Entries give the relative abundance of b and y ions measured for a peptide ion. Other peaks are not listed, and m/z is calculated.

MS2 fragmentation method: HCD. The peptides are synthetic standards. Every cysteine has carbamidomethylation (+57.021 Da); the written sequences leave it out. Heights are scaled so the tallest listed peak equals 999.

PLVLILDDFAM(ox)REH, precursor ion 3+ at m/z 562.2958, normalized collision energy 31
Mz 156.0768 Int 480 <y1>
Mz 211.1441 Int 999 <b2>
Mz 310.2125 Int 470 <b3>
Mz 330.1501 Int 30 <y5^2>
Mz 403.6843 Int 130 <y6^2>
Mz 423.2966 Int 260 <b4>
Mz 441.2205 Int 60 <y3>
Mz 461.1978 Int 110 <y7^2>
Mz 518.7113 Int 150 <y8^2>
Mz 536.3807 Int 180 <b5>
Mz 575.2533 Int 380 <y9^2>
Mz 588.2559 Int 140 <y4>
Mz 631.7953 Int 420 <y10^2>
Mz 659.2930 Int 210 <y5>
Mz 688.3373 Int 509 <y11^2>
Mz 737.8716 Int 639 <y12^2>
Mz 764.4916 Int 50 <b7>
Mz 794.4136 Int 150 <y13^2>
Mz 806.3614 Int 140 <y6>
Mz 879.5186 Int 70 <b8>
Mz 921.3883 Int 150 <y7>
Mz 1036.4153 Int 250 <y8>
Mz 1149.4994 Int 260 <y9>
Mz 1262.5834 Int 70 <y10>

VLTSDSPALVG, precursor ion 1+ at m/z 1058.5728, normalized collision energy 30
Mz 175.1077 Int 50 <y2>
Mz 213.1598 Int 400 <b2>
Mz 288.1918 Int 130 <y3>
Mz 314.2074 Int 180 <b3>
Mz 359.2289 Int 30 <y4>
Mz 401.2395 Int 60 <b4>
Mz 456.2816 Int 999 <y5>
Mz 516.2664 Int 170 <b5>
Mz 543.3137 Int 100 <y6>
Mz 603.2985 Int 370 <b6>
Mz 700.3512 Int 120 <b7>
Mz 771.3883 Int 929 <b8>
Mz 884.4724 Int 500 <b9>
Mz 983.5408 Int 200 <b10>

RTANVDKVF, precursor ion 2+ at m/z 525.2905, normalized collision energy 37
Mz 166.0863 Int 80 <y1>
Mz 258.1561 Int 10 <b2>
Mz 265.1547 Int 80 <y2>
Mz 329.1932 Int 30 <b3>
Mz 442.7511 Int 370 <b8^2>
Mz 443.2361 Int 320 <b4>
Mz 542.3045 Int 280 <b5>
Mz 657.3315 Int 999 <b6>
Mz 785.4265 Int 340 <b7>

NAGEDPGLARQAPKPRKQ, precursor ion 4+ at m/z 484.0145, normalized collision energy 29
Mz 147.0764 Int 20 <y1>
Mz 186.0873 Int 100 <b2>
Mz 264.6663 Int 10 <y4^2>
Mz 377.2401 Int 30 <y6^2>
Mz 450.6090 Int 10 <y12^3>
Mz 482.9599 Int 999 <y13^3>
Mz 521.3022 Int 130 <y14^3>
Mz 528.3253 Int 80 <y4>
Mz 564.3164 Int 50 <y15^3>
Mz 583.3236 Int 370 <y16^3>
Mz 590.3571 Int 30 <y10^2>
Mz 607.0026 Int 80 <y17^3>
Mz 675.4099 Int 50 <y12^2>
Mz 723.9362 Int 180 <y13^2>
Mz 753.4730 Int 30 <y6>
Mz 781.4497 Int 50 <y14^2>

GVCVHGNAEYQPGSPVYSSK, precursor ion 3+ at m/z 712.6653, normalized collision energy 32
Mz 147.1128 Int 20 <y1>
Mz 157.0972 Int 30 <b2>
Mz 234.1448 Int 30 <y2>
Mz 317.1278 Int 30 <b3>
Mz 321.1768 Int 70 <y3>
Mz 340.6843 Int 30 <y6^2>
Mz 398.1819 Int 10 <b8^2>
Mz 461.2375 Int 280 <y9^2>
Mz 462.7032 Int 30 <b9^2>
Mz 484.2402 Int 130 <y4>
Mz 525.2667 Int 40 <y10^2>
Mz 544.2349 Int 30 <b10^2>
Mz 553.2551 Int 60 <b5>
Mz 583.3086 Int 30 <y5>
Mz 608.2642 Int 20 <b11^2>
Mz 610.2766 Int 30 <b6>
Mz 680.3614 Int 250 <y6>
Mz 724.3195 Int 60 <b7>
Mz 767.3934 Int 100 <y7>
Mz 795.3566 Int 130 <b8>
Mz 824.4149 Int 150 <y8>
Mz 921.4677 Int 999 <y9>
Mz 924.3992 Int 500 <b9>
Mz 1049.5262 Int 10 <y10>
Mz 1087.4625 Int 160 <b10>
Mz 1215.5211 Int 110 <b11>

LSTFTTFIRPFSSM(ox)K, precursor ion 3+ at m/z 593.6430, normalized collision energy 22
Mz 147.1128 Int 46 <y1>
Mz 201.1234 Int 325 <b2>
Mz 302.1711 Int 23 <b3>
Mz 491.2629 Int 35 <y8^2>
Mz 550.2871 Int 35 <b5>
Mz 564.7972 Int 81 <y9^2>
Mz 615.3210 Int 186 <y10^2>
Mz 665.8448 Int 511 <y11^2>
Mz 712.3334 Int 46 <y6>
Mz 739.3790 Int 418 <y12^2>
Mz 789.9029 Int 999 <y13^2>
Mz 816.9081 Int 23 <b14^2>
Mz 833.4189 Int 593 <y14^2>

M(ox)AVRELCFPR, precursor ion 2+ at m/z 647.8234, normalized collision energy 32
Mz 175.1190 Int 999 <y1>
Mz 219.0798 Int 311 <b2>
Mz 272.1717 Int 623 <y2>
Mz 318.1482 Int 260 <b3>
Mz 419.2401 Int 311 <y3>
Mz 474.2493 Int 117 <b4>
Mz 538.7871 Int 221 <y8^2>
Mz 574.3057 Int 675 <y9^2>
Mz 579.2708 Int 363 <y4>
Mz 692.3549 Int 597 <y5>
Mz 716.3760 Int 234 <b6>
Mz 821.3975 Int 908 <y6>
Mz 876.4066 Int 298 <b7>
Mz 1023.4750 Int 519 <b8>
Mz 1120.5278 Int 130 <b9>

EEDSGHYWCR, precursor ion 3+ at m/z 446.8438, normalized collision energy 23
Mz 175.1190 Int 10 <y1>
Mz 259.0925 Int 10 <b2>
Mz 335.1496 Int 40 <y2>
Mz 342.6497 Int 10 <y4^2>
Mz 411.1792 Int 70 <y5^2>
Mz 439.6899 Int 300 <y6^2>
Mz 483.2060 Int 470 <y7^2>
Mz 521.2289 Int 60 <y3>
Mz 540.7194 Int 999 <y8^2>
Mz 605.2407 Int 50 <y9^2>
Mz 684.2922 Int 90 <y4>

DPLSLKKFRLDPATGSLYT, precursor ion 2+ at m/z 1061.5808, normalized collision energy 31
Mz 213.0870 Int 70 <b2>
Mz 283.1288 Int 110 <y2>
Mz 326.1711 Int 120 <b3>
Mz 413.2031 Int 210 <b4>
Mz 526.2871 Int 50 <b5>
Mz 599.8690 Int 40 <b10^2>
Mz 641.3141 Int 50 <y6>
Mz 654.3821 Int 40 <b6>
Mz 657.3824 Int 100 <b11^2>
Mz 741.4274 Int 100 <b13^2>
Mz 782.4771 Int 40 <b7>
Mz 791.9512 Int 110 <b14^2>
Mz 809.4039 Int 649 <y8>
Mz 820.4620 Int 80 <b15^2>
Mz 855.4828 Int 160 <y15^2>
Mz 863.9780 Int 320 <b16^2>
Mz 898.9989 Int 90 <y16^2>
Mz 920.5200 Int 529 <b17^2>
Mz 929.5455 Int 40 <b8>
Mz 1002.0516 Int 539 <b18^2>
Mz 1004.0673 Int 999 <y18^2>
Mz 1085.6466 Int 40 <b9>
Mz 1193.6161 Int 70 <y11>
Mz 1198.7307 Int 320 <b10>
Mz 1313.7576 Int 719 <b11>
Mz 1340.6844 Int 170 <y12>
Mz 1468.7794 Int 180 <y13>
Mz 1481.8475 Int 50 <b13>
Mz 1596.8744 Int 120 <y14>

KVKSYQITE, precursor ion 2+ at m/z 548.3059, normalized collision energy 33
Mz 148.0604 Int 440 <y1>
Mz 228.1707 Int 90 <b2>
Mz 249.1081 Int 999 <y2>
Mz 356.2656 Int 70 <b3>
Mz 362.1922 Int 20 <y3>
Mz 367.7134 Int 70 <b6^2>
Mz 424.2554 Int 50 <b7^2>
Mz 474.7793 Int 50 <b8^2>
Mz 606.3610 Int 80 <b5>
Mz 734.4196 Int 410 <b6>
Mz 847.5036 Int 410 <b7>
Mz 868.4411 Int 100 <y7>
Mz 948.5513 Int 70 <b8>
Mz 967.5095 Int 50 <y8>

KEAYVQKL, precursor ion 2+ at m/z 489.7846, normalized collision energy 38
Mz 132.1019 Int 136 <y1>
Mz 258.1448 Int 409 <b2>
Mz 260.1969 Int 999 <y2>
Mz 329.1819 Int 227 <b3>
Mz 388.2554 Int 182 <y3>
Mz 487.3239 Int 136 <y4>
Mz 492.2453 Int 454 <b4>
Mz 591.3137 Int 590 <b5>
Mz 650.3872 Int 91 <y5>
Mz 719.3723 Int 182 <b6>
Mz 721.4243 Int 227 <y6>
Mz 850.4669 Int 182 <y7>

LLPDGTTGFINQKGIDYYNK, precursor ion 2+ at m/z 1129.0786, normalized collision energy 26
Mz 261.1557 Int 10 <y2>
Mz 587.2824 Int 40 <y4>
Mz 702.3093 Int 10 <y5>
Mz 872.4149 Int 20 <y7>
Mz 909.9547 Int 70 <y16^2>
Mz 1015.9945 Int 390 <y18^2>
Mz 1072.5366 Int 10 <y19^2>
Mz 1128.5684 Int 110 <y9>
Mz 1129.5887 Int 999 <b11>
Mz 1242.6113 Int 20 <y10>